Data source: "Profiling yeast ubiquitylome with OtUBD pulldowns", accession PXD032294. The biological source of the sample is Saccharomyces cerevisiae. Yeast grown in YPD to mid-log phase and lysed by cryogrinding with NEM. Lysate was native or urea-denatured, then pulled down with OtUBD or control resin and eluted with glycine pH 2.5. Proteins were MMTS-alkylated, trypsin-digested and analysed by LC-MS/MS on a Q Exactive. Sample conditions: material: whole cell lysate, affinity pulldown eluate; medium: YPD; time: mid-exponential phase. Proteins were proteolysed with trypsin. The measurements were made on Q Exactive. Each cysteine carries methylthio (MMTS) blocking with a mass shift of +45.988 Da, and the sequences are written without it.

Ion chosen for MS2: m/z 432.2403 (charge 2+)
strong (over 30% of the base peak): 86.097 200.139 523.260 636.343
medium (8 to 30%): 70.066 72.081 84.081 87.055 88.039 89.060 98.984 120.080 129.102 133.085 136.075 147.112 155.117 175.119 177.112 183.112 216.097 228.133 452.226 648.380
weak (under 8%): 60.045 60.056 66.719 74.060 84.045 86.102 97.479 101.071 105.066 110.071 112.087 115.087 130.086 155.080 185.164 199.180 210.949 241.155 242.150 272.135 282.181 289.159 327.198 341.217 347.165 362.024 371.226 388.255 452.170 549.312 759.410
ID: NLIAYNR
Reliability: very high
Modifications: none
Formula: C38H62N12O11
Calculated mass: 862.4661 Da
Precursor mass error: -0.1 ppm
Share of listed intensity explained: 48%
Bond coverage: 5 of 6
Precursor neutral mass: 862.466 Da
Stretches of unproven order: N1-L2
What each peak is:
imm. L/I 86.097
a1 87.055
imm. R-17 112.087
imm. Y 136.075
y1 175.119
a2 200.139
b2 228.133
y2-17 272.135
y2 289.159
b3 341.217
y3 452.226
y4 523.260
y5 636.343